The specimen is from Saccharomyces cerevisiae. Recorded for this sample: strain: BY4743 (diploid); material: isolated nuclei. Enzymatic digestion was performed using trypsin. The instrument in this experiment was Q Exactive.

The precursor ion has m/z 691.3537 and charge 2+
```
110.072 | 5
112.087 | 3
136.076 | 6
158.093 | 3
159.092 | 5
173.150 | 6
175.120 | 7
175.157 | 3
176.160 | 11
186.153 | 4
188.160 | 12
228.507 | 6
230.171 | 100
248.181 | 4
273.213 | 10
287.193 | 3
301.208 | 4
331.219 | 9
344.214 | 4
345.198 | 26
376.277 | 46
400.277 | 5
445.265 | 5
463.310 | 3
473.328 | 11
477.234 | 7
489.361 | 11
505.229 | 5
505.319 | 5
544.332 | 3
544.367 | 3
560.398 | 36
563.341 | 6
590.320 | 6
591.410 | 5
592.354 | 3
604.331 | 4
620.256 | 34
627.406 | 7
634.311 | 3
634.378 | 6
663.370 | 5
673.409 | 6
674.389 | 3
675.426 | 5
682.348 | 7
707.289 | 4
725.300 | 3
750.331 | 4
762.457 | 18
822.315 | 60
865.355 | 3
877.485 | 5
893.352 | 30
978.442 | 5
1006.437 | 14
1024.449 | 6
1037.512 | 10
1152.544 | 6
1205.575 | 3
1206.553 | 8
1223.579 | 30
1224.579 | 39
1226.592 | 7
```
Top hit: [+229.1629]-DC[+57.0215]DSDALK[+229.1629]
Reliability: 0.99
Other candidates: none found
PTMs: a TMT 6/10/11-plex tag on the N-terminus, carbamidomethylation on C2 and a TMT 6/10/11-plex tag on K8
Monoisotopic mass: 1380.6961 Da
Mass error: -2.3 ppm
Explained intensity: 59%
Backbone bonds with an ion: 7 of 7
Protein: Histidine biosynthesis trifunctional protein (HIS4, P00815)
Taxon: Saccharomyces cerevisiae
Measured neutral mass: 1380.693 Da
Peptide ends: one end was not made by the enzyme
Order taken from the database: none
Explained peaks: 376.277 y1, 489.361 y2, 560.398 y3, 675.426 y4, 762.457 y5, 877.485 y6, 1037.512 y7, 345.198 b1, 505.229 b2, 620.256 b3, 707.289 b4, 822.315 b5, 893.352 b6, 1006.437 b7, 477.234 a2, 865.355 a6, 978.442 a7, 682.348 p-H2O^2, 230.171 cleaved tag